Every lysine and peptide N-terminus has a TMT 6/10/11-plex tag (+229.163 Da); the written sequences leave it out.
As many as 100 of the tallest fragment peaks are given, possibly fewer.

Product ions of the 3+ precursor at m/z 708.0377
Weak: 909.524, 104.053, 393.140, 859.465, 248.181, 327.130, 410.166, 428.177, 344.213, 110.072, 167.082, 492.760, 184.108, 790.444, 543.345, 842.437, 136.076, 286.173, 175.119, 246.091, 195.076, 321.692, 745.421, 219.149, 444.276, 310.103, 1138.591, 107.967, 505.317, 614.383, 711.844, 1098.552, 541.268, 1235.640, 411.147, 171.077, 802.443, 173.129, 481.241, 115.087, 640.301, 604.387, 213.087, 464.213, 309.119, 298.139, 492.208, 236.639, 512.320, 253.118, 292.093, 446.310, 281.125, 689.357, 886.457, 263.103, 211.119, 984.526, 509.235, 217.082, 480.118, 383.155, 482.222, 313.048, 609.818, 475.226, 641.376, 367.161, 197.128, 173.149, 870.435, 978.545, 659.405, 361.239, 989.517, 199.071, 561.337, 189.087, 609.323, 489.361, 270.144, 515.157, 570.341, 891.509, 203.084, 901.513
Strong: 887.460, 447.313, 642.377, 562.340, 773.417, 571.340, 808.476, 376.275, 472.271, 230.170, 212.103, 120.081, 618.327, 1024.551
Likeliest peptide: NQVAMNPNN[Deamidated]TVFDAK (confident, 98%)
Error: -0.8 ppm
Share of listed intensity explained: 74%
Neutral mass: 2121.091 Da
Order not shown by the fragments: V11-F12
Peak assignments:
immonium M	104.05
immonium F	120.08
int NP-CO	184.11
int N[Deamidated]T-CO	189.09
int N[Deamidated]T-H2O	199.07
int AM	203.08
int NP	212.10
int N[Deamidated]T	217.08
whole tag	230.17
int MN	246.09
int FD	263.10
int PNN[Deamidated]	327.13
b1	344.21
y1	376.28
int PNN[Deamidated]T	428.18
a2	444.28
y2	447.31
b2	472.27
a3	543.35
y3	562.34
b3	571.34
y9-H2O++	609.32
y9-NH3++	609.82
a4	614.38
y9++	618.33
b4	642.38
a5	745.42
b5	773.42
y5	808.48
a6	859.47
b6-NH3	870.44
b6	887.46
y6-H2O	891.51
y6	909.52
y7	1024.55
b8	1098.55
y8	1138.59
y9	1235.64

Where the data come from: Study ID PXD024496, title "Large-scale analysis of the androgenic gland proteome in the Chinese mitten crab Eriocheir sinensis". The origin of the sample is Eriocheir sinensis. Sample conditions: material: androgenic gland. Protease for the digest: trypsin. Mass spectrometer: Q Exactive HF. Fragmentation method: HCD.